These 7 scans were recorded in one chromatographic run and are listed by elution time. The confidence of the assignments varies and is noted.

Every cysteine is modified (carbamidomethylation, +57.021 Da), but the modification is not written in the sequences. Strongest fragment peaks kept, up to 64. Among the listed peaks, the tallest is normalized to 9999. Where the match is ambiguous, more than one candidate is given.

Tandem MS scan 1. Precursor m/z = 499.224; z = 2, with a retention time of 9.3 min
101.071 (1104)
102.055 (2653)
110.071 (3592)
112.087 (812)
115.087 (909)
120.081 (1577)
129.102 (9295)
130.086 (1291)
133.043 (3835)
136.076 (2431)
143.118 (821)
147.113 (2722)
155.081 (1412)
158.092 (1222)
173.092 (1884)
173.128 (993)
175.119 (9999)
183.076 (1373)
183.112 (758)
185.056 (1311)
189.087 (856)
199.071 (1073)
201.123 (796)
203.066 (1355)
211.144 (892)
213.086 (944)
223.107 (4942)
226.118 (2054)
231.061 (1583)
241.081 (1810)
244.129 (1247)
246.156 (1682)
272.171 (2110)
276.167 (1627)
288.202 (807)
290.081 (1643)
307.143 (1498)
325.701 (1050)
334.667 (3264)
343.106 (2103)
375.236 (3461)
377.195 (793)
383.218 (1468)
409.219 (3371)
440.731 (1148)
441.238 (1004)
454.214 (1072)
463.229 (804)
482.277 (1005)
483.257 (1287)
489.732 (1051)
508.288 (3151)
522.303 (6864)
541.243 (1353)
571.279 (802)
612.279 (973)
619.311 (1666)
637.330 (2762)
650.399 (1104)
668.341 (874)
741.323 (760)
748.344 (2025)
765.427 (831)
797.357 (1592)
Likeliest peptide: EACEVYAR
Probability correct: 0.99
Theoretical neutral mass: 996.4335 Da | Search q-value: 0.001 | Observed mass: 996.433 Da
Matched peaks:
102.055	a1
112.087	immonium R-NH3
133.043	immonium C(cam)
136.076	immonium Y
158.092	y1-NH3
173.092	a2
175.119	y1
183.076	b2-H2O
246.156	y2
343.106	b3-H2O
409.219	y3
508.288	y4
637.330	y5
797.357	y6
Looks chimeric with: DDDKFVTR, charge 2, m/z 498.24; its peaks: b2 231.061, y2 276.167, y3 375.236, y4 522.303, y5 650.399, y6 765.427

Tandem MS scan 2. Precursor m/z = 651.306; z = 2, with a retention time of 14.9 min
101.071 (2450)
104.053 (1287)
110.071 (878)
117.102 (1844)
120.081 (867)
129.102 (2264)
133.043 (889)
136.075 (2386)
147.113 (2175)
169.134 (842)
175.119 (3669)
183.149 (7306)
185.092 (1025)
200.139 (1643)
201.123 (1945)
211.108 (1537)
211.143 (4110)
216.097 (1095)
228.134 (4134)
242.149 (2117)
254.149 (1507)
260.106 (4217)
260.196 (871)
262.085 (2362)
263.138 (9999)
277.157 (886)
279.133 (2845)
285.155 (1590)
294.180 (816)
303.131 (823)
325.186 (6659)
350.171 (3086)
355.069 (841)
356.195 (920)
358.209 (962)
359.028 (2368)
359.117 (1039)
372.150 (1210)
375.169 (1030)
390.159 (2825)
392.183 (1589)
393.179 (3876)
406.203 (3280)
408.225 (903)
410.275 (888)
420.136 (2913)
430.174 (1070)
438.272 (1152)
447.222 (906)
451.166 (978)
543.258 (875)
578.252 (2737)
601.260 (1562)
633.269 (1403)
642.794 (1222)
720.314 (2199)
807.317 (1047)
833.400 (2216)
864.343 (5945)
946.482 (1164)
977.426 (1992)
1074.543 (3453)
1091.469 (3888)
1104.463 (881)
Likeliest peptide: PLNLGNDGDGSSR
Probability correct: 0.99
Theoretical neutral mass: 1300.6008 Da | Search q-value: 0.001 | Observed mass: 1300.597 Da
Matched peaks:
175.119	y1
183.149	a2
211.143	b2
285.155	int NLG
325.186	b3
406.203	y4
410.275	a4
438.272	b4
578.252	y6
642.794	parent-NH3^2
807.317	y8
864.343	y9
977.426	y10
1091.469	y11

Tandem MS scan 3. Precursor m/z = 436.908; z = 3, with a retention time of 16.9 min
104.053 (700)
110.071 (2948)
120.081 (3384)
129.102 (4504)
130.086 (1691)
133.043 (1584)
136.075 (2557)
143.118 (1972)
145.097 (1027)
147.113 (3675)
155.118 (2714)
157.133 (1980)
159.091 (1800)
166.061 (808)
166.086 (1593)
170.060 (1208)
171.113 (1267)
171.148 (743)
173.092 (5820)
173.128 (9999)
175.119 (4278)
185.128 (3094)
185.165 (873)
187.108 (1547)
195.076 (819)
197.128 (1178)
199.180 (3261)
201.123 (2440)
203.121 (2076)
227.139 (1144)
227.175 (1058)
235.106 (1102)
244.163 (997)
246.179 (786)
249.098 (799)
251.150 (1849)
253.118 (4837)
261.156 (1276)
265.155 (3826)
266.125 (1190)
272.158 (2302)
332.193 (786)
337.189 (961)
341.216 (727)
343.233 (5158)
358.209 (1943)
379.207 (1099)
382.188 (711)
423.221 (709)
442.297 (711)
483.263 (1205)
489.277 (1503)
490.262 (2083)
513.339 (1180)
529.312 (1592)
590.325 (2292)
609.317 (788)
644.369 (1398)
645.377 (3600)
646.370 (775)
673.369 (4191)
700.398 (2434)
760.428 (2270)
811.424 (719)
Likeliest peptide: VMIHQPLGTAGGK
Probability correct: 0.99
Theoretical neutral mass: 1307.7020 Da | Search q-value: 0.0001 | Observed mass: 1307.702 Da
Matched peaks:
104.053	immonium M
110.071	immonium H
129.102	y1-H2O
130.086	y1-NH3
147.113	y1
187.108	y2-NH3
203.121	a2
261.156	y3
332.193	y4
483.263	y10^2
490.262	y6
609.317	b5
700.398	y8
811.424	y9-NH3

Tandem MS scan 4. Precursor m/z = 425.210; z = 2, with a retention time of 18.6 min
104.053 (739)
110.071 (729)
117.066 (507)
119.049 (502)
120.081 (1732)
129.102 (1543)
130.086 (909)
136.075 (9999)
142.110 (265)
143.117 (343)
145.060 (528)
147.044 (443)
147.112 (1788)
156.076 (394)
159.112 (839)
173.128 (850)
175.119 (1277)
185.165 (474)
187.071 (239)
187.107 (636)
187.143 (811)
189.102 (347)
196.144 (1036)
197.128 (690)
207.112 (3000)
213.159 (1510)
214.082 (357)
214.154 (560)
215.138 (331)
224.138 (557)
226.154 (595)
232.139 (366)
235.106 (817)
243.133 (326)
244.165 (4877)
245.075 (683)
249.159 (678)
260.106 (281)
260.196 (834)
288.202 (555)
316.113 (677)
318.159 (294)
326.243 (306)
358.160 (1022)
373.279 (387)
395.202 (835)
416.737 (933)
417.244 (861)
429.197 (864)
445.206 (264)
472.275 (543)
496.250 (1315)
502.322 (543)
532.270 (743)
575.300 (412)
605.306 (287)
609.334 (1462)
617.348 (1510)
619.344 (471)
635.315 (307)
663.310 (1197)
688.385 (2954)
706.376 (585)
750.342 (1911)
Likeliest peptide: VSMDELR
Probability correct: 0.70
Also possible: VSMDEIR (prob. 0.15)
Leucine and isoleucine cannot be told apart here.
Observed mass: 848.405 Da
Matched peaks, assuming the first:
104.053	immonium M
159.112	a2
175.119	y1
187.107	b2
288.202	y2
417.244	y3
532.270	y4
663.310	y5
750.342	y6
Looks chimeric with: QLLTYGR, charge 2, m/z 425.74; its peaks: y2 232.139, y3 395.202, y4 496.250, y5 609.334, b5 619.344

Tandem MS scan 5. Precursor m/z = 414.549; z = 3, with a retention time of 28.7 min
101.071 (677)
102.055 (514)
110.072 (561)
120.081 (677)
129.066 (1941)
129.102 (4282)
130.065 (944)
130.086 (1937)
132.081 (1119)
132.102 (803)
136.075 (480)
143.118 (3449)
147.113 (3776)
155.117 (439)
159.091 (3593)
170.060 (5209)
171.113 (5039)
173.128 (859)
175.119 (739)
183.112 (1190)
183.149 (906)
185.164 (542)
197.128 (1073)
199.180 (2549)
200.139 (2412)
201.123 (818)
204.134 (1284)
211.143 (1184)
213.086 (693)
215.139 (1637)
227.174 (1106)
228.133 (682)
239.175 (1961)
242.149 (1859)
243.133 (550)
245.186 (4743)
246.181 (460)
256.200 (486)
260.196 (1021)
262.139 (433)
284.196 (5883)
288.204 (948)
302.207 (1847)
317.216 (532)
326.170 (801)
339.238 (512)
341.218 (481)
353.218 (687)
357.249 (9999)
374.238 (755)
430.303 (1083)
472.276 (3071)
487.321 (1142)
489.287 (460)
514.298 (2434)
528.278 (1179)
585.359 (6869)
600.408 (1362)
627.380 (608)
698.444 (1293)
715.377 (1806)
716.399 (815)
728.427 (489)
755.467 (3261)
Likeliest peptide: WPDKPEGWVK
Probability correct: 0.90
Theoretical neutral mass: 1240.6241 Da | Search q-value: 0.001 | Observed mass: 1240.625 Da
Matched peaks:
102.055	immonium E
129.102	y1-H2O
130.086	y1-NH3
147.113	y1
159.091	immonium W
246.181	y2
489.287	y4
528.278	y9^2
715.377	y6
Looks chimeric with: AGIIDPLK, charge 2, m/z 413.76; its peaks: b2 129.066, b3 242.149, y2 260.196, y3 357.249, y4 472.276, y5 585.359, y6 698.444, y7 755.467

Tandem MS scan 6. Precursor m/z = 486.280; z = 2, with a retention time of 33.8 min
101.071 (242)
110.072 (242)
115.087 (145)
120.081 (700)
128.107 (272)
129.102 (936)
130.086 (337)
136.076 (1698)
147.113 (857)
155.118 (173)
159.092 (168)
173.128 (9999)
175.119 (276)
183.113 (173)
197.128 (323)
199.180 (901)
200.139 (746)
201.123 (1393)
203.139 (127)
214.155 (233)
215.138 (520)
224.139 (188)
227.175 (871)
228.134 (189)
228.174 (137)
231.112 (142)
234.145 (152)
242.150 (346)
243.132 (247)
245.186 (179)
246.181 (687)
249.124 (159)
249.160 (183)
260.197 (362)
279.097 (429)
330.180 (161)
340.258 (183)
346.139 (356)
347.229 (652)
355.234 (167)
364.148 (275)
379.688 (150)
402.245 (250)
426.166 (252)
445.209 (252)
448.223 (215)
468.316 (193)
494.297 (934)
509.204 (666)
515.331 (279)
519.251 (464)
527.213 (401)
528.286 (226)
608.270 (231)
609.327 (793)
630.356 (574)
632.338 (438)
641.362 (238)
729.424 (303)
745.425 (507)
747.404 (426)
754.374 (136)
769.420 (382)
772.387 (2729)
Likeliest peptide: ELVDLINR
Probability correct: 0.90
Theoretical neutral mass: 970.5447 Da | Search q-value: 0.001 | Observed mass: 970.545 Da
Matched peaks:
175.119	y1
215.138	a2
243.132	b2
402.245	y3
515.331	y4
630.356	y5
729.424	y6

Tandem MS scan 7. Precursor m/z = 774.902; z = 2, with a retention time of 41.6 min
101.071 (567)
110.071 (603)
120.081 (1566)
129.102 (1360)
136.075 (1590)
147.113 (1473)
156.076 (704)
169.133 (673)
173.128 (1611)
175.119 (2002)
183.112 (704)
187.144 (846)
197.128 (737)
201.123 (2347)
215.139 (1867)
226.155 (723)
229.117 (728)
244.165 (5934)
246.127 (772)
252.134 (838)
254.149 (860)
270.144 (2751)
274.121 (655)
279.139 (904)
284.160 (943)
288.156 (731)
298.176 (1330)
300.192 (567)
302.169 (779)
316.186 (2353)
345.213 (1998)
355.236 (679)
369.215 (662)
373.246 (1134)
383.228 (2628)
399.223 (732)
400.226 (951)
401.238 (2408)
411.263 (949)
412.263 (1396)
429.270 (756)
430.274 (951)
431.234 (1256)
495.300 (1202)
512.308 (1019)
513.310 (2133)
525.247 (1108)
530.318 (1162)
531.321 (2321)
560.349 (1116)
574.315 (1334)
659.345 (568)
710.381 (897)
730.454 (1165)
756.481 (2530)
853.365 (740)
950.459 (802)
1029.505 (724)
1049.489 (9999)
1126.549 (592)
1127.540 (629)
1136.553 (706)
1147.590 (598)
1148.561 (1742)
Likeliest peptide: VTSIVPVSEFAEDR
Probability correct: 0.90
Theoretical neutral mass: 1547.7831 Da | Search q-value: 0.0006 | Observed mass: 1547.789 Da
Matched peaks:
120.081	immonium F
173.128	a2
175.119	y1
183.112	b2-H2O
201.123	b2
270.144	b3-H2O
284.160	int PVS
288.156	b3
300.192	int SIV
302.169	int TSI
373.246	a4
383.228	b4-H2O
401.238	b4
525.247	y9^2
853.365	y7
1049.489	y9
1148.561	y10

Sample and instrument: The specimen is from Arabidopsis thaliana. Sample conditions: material: anthers; time: flower stage 12-15; genotype: QQS overexpression (35S:QQS-Flag); extract: anti-FLAG immunoprecipitation. Peptides were produced with trypsin as the protease. Mass spectrometer: LTQ. Fragmentation method: HCD.